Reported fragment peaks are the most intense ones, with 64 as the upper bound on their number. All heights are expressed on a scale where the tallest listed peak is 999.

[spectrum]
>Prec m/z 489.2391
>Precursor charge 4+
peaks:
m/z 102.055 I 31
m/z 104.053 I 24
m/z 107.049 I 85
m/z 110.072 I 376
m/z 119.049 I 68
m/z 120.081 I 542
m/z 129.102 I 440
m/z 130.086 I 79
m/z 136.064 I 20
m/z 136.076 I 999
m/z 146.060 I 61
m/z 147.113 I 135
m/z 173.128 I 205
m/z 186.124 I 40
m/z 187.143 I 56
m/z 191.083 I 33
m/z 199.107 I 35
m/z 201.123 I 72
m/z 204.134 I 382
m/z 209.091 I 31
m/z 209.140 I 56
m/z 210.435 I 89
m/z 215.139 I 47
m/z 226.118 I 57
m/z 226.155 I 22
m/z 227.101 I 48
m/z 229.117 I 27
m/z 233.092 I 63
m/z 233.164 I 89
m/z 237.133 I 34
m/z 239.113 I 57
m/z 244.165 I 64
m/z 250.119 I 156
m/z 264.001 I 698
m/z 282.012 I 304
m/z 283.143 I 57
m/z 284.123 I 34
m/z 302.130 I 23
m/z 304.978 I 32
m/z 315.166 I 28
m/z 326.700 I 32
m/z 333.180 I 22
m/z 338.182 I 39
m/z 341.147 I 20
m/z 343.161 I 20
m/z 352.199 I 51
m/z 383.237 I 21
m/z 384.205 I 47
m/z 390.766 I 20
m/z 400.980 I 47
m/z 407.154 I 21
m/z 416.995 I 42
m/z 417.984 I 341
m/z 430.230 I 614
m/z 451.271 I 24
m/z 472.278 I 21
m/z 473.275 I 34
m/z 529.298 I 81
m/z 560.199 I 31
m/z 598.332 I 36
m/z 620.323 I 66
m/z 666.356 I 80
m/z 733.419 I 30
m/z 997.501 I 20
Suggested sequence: NYDKDQYFLTHVPEGK (probable, 90%)
Modified residues: none
Elemental formula: C89H128N22O28
Calculated mass: 1952.9268 Da
Precursor mass error: +0.2 ppm
Explained intensity: 61%
Bonds covered: 7 of 15
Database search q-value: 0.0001
Protein: ATP-dependent zinc metalloprotease FtsH (ftsH, P37476)
Precursor neutral mass: 1952.927 Da
Fragment ions:
* 147.113 = y1
* 204.134 = y2
* 333.180 = y3
* 430.230 = y4
* 529.298 = y5
* 666.356 = y6
* 384.205 = y7²⁺
* 129.102 = y1-H2O
* 130.086 = y1-NH3
* 186.124 = y2-H2O
* 315.166 = y3-H2O
* 250.119 = a2
* 187.143 = internal-LT-CO
* 199.107 = internal-PE-CO
* 209.091 = internal-PE-H2O
* 209.140 = internal-HV-CO
* 215.139 = internal-LT
* 227.101 = internal-PE
* 237.133 = internal-HV
* 239.113 = internal-TH
* 284.123 = internal-PEG
* 338.182 = internal-THV
* 352.199 = internal-LTH
* 407.154 = internal-DQY
* 102.055 = imm E
* 110.072 = imm H
* 120.081 = imm F
* 136.076 = imm Y

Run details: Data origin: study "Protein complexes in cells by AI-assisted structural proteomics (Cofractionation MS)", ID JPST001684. This one is from Bacillus subtilis subsp. subtilis str. 168. Conditions of this sample: strain: 168. Proteins were cut into peptides with trypsin. Acquisition was done on Q Exactive.